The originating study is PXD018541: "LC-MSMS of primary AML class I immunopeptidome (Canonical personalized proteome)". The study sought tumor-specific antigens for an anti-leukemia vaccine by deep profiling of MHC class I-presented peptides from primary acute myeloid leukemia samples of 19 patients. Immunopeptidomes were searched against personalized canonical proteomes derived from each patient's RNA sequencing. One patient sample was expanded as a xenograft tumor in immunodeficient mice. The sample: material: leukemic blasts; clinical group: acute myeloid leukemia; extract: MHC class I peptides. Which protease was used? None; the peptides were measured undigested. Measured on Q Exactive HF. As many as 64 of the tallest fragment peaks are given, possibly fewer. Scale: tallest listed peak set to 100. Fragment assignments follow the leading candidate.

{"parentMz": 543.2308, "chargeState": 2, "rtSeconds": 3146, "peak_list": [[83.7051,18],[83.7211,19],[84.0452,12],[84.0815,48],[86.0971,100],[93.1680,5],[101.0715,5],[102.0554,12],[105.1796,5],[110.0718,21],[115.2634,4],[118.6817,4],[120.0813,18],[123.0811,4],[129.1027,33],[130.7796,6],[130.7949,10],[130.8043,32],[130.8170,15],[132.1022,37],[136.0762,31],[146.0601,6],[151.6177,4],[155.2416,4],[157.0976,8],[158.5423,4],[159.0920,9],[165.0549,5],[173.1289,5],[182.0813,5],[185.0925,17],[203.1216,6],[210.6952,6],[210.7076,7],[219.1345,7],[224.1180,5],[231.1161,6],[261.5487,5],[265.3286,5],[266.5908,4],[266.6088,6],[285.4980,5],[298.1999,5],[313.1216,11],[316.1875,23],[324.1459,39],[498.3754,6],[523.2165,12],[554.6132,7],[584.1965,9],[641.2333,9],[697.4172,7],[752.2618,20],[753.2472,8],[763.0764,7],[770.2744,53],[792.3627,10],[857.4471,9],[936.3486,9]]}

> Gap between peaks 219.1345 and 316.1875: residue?
Here the gap is 97.0530, a match for proline (P) with its residue mass of 97.0528.

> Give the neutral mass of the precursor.
A neutral mass of 1084.447 Da follows from (m/z − 1.00728) × 2.

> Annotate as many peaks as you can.
y(1) +L 132.1022; y(2) +S 219.1345; y(3) +P 316.1875; b(2) +WH 324.1459; b(5) +SDD 641.2333; b(6) +E 770.2744; b(6)-H2O 752.2618; b(8)-H2O 936.3486; int PS-CO 157.0976; int PS 185.0925; imm. E-H2O 84.0452; imm. L/I 86.0971; imm. E 102.0554; imm. H 110.0718; imm. W 159.0920

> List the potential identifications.
WHSDDEPSL (confident)

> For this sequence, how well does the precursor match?
Calc. m/z 543.2304, error +0.8 ppm.

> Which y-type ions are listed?
y1, y2 and y3.

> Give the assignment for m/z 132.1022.
m/z 132.1022 is assigned as y(1), that is, the last residue (L), charge 1+.

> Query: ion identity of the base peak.
The peak at m/z 86.0971 is assigned to imm. L/I, which represents the immonium ion of leucine or isoleucine.